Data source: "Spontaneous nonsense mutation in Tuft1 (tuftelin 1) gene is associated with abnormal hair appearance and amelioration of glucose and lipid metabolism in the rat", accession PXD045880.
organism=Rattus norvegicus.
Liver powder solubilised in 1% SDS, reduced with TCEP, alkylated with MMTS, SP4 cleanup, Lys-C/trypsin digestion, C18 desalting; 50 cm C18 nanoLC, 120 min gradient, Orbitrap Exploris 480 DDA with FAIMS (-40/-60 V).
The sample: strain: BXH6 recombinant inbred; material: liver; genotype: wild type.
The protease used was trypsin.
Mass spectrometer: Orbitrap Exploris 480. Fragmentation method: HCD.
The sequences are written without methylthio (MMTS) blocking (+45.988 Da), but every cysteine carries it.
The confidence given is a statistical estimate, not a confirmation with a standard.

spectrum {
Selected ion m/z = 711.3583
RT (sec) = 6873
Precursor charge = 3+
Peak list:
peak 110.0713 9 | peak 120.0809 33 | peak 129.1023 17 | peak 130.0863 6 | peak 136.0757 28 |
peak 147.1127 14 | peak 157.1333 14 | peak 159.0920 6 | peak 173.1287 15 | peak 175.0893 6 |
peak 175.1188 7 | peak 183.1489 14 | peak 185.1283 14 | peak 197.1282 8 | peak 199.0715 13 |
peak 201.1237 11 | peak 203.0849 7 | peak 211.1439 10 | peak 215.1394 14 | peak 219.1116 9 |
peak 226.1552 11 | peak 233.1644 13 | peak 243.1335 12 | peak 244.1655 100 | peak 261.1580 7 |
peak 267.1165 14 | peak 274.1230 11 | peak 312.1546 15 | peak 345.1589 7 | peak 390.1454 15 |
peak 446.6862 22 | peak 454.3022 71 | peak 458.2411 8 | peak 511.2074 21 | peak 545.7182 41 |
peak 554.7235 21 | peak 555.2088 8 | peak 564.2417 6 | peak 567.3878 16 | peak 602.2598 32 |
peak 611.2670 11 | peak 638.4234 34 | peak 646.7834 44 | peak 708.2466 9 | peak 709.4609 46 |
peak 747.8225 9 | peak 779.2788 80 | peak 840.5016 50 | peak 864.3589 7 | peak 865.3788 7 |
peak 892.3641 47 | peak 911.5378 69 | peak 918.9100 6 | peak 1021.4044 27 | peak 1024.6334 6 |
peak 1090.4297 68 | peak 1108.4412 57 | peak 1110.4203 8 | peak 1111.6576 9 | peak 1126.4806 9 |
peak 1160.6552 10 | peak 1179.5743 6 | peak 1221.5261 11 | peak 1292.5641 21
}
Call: RGTDECAIESIAMAAIPIPK
Confidence: secure, 99%
Molecular formula: C90H154N24O29S3 | Explained intensity: 82% | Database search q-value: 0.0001 | Source protein: Dipeptidyl peptidase 1 (Ctsc, P80067) | Residues: 442-461 | Species: Rattus norvegicus | Precursor neutral mass: 2131.053 Da
Peak annotations: {"129.1023": "y1-H2O", "130.0863": "y1-NH3", "147.1127": "y1", "157.1333": "int(AI-CO)", "173.1287": "int(SI-CO)", "175.0893": "int(AM-CO)", "183.1489": "int(IP-CO)", "185.1283": "int(AI)", "201.1237": "int(SI)", "203.0849": "int(AM)", "211.1439": "int(IP)", "215.1394": "int(IE-CO)", "226.1552": "y2-H2O", "243.1335": "int(IE)", "244.1655": "y2", "274.1230": "int(AMA)", "345.1589": "int(AMAA)", "390.1454": "b7 2+", "446.6862": "b8 2+", "454.3022": "y4", "511.2074": "b9 2+", "545.7182": "b10-H2O 2+", "554.7235": "b10 2+", "567.3878": "y5", "602.2598": "b11-H2O 2+", "611.2670": "b11 2+", "638.4234": "y6", "646.7834": "b12 2+", "708.2466": "b6", "709.4609": "y7", "747.8225": "b14 2+", "779.2788": "b7", "840.5016": "y8", "892.3641": "b8", "911.5378": "y9", "1021.4044": "b9", "1090.4297": "b10-H2O", "1108.4412": "b10", "1111.6576": "y11", "1221.5261": "b11", "1292.5641": "b12"}